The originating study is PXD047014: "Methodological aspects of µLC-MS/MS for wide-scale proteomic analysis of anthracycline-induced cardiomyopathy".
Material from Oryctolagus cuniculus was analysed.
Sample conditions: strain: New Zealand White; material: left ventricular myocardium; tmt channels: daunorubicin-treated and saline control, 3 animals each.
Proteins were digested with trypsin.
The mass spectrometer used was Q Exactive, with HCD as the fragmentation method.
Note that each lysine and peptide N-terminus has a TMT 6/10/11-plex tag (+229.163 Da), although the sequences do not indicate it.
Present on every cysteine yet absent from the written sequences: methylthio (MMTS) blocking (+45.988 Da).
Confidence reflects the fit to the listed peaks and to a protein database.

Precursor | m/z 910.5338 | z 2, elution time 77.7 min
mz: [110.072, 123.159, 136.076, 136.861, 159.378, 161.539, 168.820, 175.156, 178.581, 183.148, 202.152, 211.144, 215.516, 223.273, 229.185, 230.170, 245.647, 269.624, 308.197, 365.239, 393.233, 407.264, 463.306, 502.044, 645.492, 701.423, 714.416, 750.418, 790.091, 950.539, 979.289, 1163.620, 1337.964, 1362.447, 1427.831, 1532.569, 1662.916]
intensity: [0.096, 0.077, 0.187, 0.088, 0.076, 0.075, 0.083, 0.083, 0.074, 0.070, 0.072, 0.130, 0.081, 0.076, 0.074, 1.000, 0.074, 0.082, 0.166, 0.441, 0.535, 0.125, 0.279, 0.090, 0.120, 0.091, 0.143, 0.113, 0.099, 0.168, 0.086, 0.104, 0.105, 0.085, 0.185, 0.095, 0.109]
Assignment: YPPIVASLTADSK
Estimated probability: 0.90
Alternative assignments: none in contention
Calculated monoisotopic mass: 1819.0497 Da; Error: +1.8 ppm; From protein: Mitochondrial ribosomal protein S30 (MRPS30, G1SLA5); Protein positions: 40-52; Measured neutral mass: 1819.053 Da; Residues whose order the peaks leave open: P2-A6, S7-L8, T9-D11, S12-K13
Fragment matches: imm Y = 136.076; cleaved tag = 230.170; internal PPI = 308.197; a1 = 365.239; b1 = 393.233; internal PPIV = 407.264; y2 = 463.306; y12²⁺ = 714.416; y5 = 750.418; y7 = 950.539; y12 = 1427.831